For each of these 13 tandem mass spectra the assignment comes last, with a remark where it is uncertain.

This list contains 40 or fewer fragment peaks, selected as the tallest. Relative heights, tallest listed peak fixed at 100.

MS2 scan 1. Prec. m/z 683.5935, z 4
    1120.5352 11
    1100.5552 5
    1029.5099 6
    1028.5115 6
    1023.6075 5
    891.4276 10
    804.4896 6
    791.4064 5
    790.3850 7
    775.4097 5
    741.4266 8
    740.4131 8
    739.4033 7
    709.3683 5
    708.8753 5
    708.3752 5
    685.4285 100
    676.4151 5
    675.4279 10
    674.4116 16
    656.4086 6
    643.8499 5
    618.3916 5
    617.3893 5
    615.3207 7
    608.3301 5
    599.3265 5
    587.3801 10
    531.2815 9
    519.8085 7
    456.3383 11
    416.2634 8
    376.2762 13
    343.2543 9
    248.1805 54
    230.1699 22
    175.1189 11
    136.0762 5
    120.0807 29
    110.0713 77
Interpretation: [TMT6plex]-ILMSHTSGSAAEAFAHTMQDLQR, probability 0.90
Fragment ions:
  175.1189 y1
  416.2634 y3
  531.2815 y4
  790.3850 y6
  891.4276 y7
  1028.5115 y8
  343.2543 b1
  456.3383 b2
  587.3801 b3
  674.4116 b4
  656.4086 b4-H2O
  110.0713 immonium H
  120.0807 immonium F
  230.1699 intact tag
  1029.5099 y8 13C

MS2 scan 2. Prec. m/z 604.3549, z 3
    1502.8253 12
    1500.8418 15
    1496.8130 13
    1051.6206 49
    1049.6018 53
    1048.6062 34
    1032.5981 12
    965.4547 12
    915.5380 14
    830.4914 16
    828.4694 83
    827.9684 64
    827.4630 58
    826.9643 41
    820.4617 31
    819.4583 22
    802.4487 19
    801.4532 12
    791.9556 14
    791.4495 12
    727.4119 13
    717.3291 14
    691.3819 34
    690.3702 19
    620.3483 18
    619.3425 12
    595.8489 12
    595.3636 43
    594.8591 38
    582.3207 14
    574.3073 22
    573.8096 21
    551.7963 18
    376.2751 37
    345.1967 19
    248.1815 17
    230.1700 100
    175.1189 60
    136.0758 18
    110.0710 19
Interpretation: [TMT6plex]-DNEETFLK[TMT6plex]K[TMT6plex], probability 0.65 or something else, probability 0.35
Fragment ions:
  376.2751 y1
  345.1967 b1
  717.3291 b4
  965.4547 b6
  230.1700 intact tag

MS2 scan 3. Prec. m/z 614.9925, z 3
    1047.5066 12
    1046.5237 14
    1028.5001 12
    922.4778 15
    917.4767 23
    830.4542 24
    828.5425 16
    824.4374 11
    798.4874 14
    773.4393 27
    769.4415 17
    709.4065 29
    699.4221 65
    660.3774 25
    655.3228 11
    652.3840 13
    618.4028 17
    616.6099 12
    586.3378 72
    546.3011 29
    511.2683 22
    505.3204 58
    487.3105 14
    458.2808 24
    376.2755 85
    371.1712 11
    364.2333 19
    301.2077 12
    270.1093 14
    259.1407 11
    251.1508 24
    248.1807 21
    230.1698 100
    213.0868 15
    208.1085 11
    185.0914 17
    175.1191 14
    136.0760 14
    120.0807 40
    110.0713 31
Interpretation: IHIM[Oxidation]PSLNPDGFEK[TMT6plex], probability 0.98
Fragment ions:
  376.2755 y1
  505.3204 y2
  652.3840 y3
  709.4065 y4
  824.4374 y5
  251.1508 b2
  364.2333 b3
  511.2683 b4
  922.4778 b8
  487.3105 y2-H2O
  270.1093 PDG internal
  110.0713 immonium H
  120.0807 immonium F
  230.1698 intact tag

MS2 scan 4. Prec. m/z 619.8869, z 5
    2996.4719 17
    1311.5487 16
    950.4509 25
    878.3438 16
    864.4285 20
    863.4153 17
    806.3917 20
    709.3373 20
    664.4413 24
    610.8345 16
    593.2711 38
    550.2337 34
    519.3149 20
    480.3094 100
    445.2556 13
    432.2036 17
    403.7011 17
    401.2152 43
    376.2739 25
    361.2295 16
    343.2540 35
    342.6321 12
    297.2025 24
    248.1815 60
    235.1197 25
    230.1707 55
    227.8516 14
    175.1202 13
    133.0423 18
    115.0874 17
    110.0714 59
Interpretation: [TMT6plex]-LHLAGPC[Carbamidomethyl]C[Carbamidomethyl]PSEM[Oxidation]DTTETSGPGNHPER, probability 0.55 or [TMT6plex]-LHLAGP[Oxidation]C[Carbamidomethyl]C[Carbamidomethyl]PSEMDTTETSGPGNHPER, probability 0.15 or [TMT6plex]-LHLAGPC[Carbamidomethyl]C[Carbamidomethyl]P[Oxidation]SEMDTTETSGPGNHPER, probability 0.15
Fragment ions (top candidate):
  175.1202 y1
  401.2152 y3
  709.3373 y6
  806.3917 y7
  403.7011 y7²⁺
  863.4153 y8
  432.2036 y8²⁺
  950.4509 y9
  343.2540 b1
  480.3094 b2
  297.2025 b3²⁺
  664.4413 b4
  361.2295 b5²⁺
  235.1197 HP internal
  110.0714 immonium H
  133.0423 immonium C(cam)
  230.1707 intact tag

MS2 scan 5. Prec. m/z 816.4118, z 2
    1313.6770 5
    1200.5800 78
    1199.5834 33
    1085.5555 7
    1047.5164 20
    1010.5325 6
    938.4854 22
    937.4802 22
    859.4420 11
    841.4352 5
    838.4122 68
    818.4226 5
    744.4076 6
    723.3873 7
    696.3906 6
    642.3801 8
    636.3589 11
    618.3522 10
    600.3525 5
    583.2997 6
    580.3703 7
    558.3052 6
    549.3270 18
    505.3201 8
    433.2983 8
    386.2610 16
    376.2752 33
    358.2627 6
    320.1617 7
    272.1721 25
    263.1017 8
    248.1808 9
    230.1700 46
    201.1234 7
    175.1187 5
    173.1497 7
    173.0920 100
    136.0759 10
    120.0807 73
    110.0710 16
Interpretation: [TMT6plex]-GVYSSDVFDIFPG, probability 0.99
Fragment ions:
  173.0920 y2
  320.1617 y3
  386.2610 b2
  549.3270 b3
  636.3589 b4
  723.3873 b5
  838.4122 b6
  937.4802 b7
  1199.5834 b9
  618.3522 b4-H2O
  358.2627 a2
  263.1017 FD internal
  120.0807 immonium F
  136.0759 immonium Y
  230.1700 intact tag
  938.4854 b7 13C

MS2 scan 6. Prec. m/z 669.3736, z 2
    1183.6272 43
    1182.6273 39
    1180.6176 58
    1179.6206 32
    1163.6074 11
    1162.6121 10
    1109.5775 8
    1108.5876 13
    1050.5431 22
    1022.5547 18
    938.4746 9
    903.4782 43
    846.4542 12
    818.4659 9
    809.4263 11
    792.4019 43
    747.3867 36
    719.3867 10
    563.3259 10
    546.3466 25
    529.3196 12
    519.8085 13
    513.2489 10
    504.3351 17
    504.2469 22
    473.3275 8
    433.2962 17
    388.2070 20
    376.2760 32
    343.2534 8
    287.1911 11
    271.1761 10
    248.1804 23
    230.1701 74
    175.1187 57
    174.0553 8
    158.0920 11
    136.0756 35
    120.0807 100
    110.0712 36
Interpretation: [TMT6plex]-GLEW[Dioxidation]VGFIR, probability 0.90
Fragment ions:
  175.1187 y1
  809.4263 y6
  938.4746 y7
  287.1911 b1
  529.3196 b3
  747.3867 b4
  846.4542 b5
  903.4782 b6
  1050.5431 b7
  158.0920 y1-NH3
  271.1761 y2-NH3
  792.4019 y6-NH3
  719.3867 a4
  1022.5547 a7
  120.0807 immonium F
  230.1701 intact tag

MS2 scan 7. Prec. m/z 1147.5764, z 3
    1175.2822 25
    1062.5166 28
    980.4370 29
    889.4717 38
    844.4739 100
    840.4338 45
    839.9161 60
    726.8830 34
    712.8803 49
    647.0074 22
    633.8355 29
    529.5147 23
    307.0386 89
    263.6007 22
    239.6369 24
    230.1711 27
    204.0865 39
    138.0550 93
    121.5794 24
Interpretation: [TMT6plex]-DTNK[TMT6plex]YEGWPEVVEMEGC[Carbamidomethyl]IPQK[TMT6plex]QD with an M+1 precursor, probability 0.60 or something else, probability 0.40
Fragment ions:
  844.4739 y5
  633.8355 b7²⁺
  726.8830 b8²⁺
  839.9161 b10²⁺
  889.4717 b11²⁺
  230.1711 intact tag

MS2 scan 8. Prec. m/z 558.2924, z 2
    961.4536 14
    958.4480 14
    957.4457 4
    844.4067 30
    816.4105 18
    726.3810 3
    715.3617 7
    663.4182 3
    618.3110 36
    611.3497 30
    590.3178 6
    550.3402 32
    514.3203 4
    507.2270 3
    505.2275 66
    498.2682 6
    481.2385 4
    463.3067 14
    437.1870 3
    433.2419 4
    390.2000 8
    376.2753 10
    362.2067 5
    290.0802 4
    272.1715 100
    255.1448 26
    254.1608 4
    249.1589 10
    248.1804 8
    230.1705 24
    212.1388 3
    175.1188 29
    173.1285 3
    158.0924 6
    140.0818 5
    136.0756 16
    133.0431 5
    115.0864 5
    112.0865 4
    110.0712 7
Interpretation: [TMT6plex]-C[Carbamidomethyl]DLPEPR, probability 0.90
Fragment ions:
  175.1188 y1
  272.1715 y2
  498.2682 y4
  611.3497 y5
  726.3810 y6
  390.2000 b1
  505.2275 b2
  618.3110 b3
  715.3617 b4
  844.4067 b5
  158.0924 y1-NH3
  254.1608 y2-H2O
  255.1448 y2-NH3
  481.2385 y4-NH3
  362.2067 a1
  590.3178 a3
  816.4105 a5
  112.0865 immonium R-NH3
  133.0431 immonium C(cam)
  230.1705 intact tag

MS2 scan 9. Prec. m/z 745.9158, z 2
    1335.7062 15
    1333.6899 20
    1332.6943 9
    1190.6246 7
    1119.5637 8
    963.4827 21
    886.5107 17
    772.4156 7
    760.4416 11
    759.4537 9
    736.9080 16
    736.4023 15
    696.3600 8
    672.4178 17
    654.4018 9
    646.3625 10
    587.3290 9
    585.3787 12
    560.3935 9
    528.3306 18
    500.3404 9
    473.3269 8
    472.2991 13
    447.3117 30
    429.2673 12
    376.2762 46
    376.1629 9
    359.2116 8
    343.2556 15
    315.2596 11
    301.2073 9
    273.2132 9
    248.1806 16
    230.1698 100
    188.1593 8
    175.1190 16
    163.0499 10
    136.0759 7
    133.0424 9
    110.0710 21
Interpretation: [TMT6plex]-AAGVPSATITW[Dioxidation]R, probability 0.40 or something else, probability 0.60
Fragment ions:
  175.1190 y1
  963.4827 y8
  1119.5637 y10
  1190.6246 y11
  301.2073 b1
  429.2673 b3
  528.3306 b4
  376.1629 y2-NH3
  273.2132 a1
  500.3404 a4
  736.9080 p-H2O²⁺
  230.1698 intact tag

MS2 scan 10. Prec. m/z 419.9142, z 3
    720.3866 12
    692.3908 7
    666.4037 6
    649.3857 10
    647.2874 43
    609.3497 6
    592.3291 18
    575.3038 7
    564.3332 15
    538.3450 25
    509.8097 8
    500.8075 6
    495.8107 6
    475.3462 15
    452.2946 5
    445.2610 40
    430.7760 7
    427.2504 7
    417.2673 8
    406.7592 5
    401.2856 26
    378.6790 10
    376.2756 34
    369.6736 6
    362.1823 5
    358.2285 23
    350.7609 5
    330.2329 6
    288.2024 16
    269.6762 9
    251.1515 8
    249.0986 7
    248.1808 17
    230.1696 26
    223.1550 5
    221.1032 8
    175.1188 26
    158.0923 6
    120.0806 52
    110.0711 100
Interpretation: [TMT6plex]-QSFQHLLR, probability 0.99
Fragment ions:
  175.1188 y1
  288.2024 y2
  401.2856 y3
  538.3450 y4
  269.6762 y4²⁺
  666.4037 y5
  358.2285 b1
  445.2610 b2
  592.3291 b3
  720.3866 b4
  158.0923 y1-NH3
  427.2504 b2-H2O
  575.3038 b3-NH3
  330.2329 a1
  417.2673 a2
  564.3332 a3
  692.3908 a4
  223.1550 HL-CO internal
  251.1515 HL internal
  110.0711 immonium H
  120.0806 immonium F
  230.1696 intact tag

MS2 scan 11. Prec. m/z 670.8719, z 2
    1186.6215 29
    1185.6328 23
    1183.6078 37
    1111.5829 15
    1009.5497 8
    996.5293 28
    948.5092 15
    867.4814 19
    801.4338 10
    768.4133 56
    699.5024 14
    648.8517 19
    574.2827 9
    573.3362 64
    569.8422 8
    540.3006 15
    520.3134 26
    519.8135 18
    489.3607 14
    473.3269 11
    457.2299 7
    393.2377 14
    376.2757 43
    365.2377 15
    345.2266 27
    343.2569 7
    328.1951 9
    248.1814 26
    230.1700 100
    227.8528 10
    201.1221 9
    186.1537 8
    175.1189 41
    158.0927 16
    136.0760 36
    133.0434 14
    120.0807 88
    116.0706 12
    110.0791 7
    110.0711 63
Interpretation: [TMT6plex]-YFLDVELGR, probability 0.99
Fragment ions:
  175.1189 y1
  345.2266 y3
  573.3362 y5
  801.4338 y7
  948.5092 y8
  393.2377 b1
  540.3006 b2
  768.4133 b4
  867.4814 b5
  996.5293 b6
  158.0927 y1-NH3
  328.1951 y3-NH3
  365.2377 a1
  457.2299 LDVE internal
  120.0807 immonium F
  136.0760 immonium Y
  230.1700 intact tag

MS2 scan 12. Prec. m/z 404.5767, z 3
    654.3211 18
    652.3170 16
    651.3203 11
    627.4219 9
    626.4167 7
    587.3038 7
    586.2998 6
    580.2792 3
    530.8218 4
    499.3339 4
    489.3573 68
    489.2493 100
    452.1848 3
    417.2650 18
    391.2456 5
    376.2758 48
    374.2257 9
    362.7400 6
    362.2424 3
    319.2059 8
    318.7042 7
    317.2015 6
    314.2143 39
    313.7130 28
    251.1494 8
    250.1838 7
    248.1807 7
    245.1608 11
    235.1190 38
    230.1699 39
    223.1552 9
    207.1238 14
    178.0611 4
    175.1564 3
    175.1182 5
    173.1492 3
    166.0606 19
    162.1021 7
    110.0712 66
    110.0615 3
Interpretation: [TMT6plex]-SGDPHLK[TMT6plex], probability 0.99
Fragment ions:
  376.2758 y1
  489.3573 y2
  626.4167 y3
  313.7130 y3²⁺
  362.2424 y4²⁺
  317.2015 b1
  374.2257 b2
  489.2493 b3
  586.2998 b4
  207.1238 PH-CO internal
  223.1552 HL-CO internal
  235.1190 PH internal
  251.1494 HL internal
  110.0712 immonium H
  230.1699 intact tag

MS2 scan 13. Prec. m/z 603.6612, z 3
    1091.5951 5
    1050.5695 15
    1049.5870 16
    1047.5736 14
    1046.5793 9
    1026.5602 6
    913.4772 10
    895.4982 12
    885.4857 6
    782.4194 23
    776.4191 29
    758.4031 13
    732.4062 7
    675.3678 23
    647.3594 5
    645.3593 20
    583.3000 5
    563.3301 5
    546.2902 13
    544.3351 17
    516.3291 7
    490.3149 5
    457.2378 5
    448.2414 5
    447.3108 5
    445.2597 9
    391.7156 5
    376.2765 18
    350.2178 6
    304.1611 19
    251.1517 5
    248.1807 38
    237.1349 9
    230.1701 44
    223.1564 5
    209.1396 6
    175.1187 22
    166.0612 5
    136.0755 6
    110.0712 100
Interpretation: [TMT6plex]-SQVMTHLHVIEER with an M+1 precursor, probability 0.99
Fragment ions:
  175.1187 y1
  304.1611 y2
  546.2902 y4
  645.3593 y5
  782.4194 y6
  391.7156 y6²⁺
  895.4982 y7
  445.2597 b2
  544.3351 b3
  675.3678 b4
  776.4191 b5
  913.4772 b6
  457.2378 b6²⁺
  1026.5602 b7
  758.4031 b5-H2O
  448.2414 b6-H2O²⁺
  516.3291 a3
  885.4857 a6
  209.1396 HV-CO internal
  223.1564 HL-CO internal
  237.1349 HV internal
  251.1517 HL internal
  350.2178 LHV internal
  110.0712 immonium H
  230.1701 intact tag

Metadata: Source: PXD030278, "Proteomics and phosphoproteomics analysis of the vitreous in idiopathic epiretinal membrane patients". The sample originates from Homo sapiens. The study characterizes the vitreous proteome and phosphoproteome of patients with idiopathic epiretinal membrane, compared with patients with idiopathic macular hole as controls, to find fibrosis-related biomarkers and therapeutic targets. Samples were TMT-labelled and pooled, with parallel reaction monitoring used for verification. Experimental condition: material: vitreous humor. The protease used was trypsin. MS instrument: Orbitrap Exploris 480 | fragmentation: HCD.